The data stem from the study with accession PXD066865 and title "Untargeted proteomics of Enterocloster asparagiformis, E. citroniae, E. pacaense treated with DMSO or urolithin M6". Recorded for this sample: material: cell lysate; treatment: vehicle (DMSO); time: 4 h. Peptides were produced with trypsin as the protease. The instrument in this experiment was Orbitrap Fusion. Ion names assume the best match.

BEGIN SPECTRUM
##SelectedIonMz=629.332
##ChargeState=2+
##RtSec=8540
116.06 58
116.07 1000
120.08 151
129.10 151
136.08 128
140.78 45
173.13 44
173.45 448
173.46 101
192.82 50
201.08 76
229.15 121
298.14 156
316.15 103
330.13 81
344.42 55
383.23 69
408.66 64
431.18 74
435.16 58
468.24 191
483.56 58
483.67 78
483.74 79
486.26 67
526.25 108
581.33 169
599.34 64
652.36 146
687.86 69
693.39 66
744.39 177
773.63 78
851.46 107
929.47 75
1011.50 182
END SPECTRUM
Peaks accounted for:
y1+ 116.07
y2+ 229.15
b3+ 316.15
b5+ 486.26
b6+ 599.34
b3-H2O+ 298.14
b5-H2O+ 468.24
b6-H2O+ 581.33
b7-H2O+ 652.36
b10-H2O+ 1011.50
int. AE 201.08
int. AEE 330.13
int. AEET 431.18
Putative IDs:
#1 ESVLGLAEETLP [90%]
Theoretical neutral mass: 1256.6500 Da
From protein: Sugar-binding domain protein (CLOSTASPAR_01587, C0CX66)
Species: [Clostridium] asparagiforme
Measured neutral mass: 1256.649 Da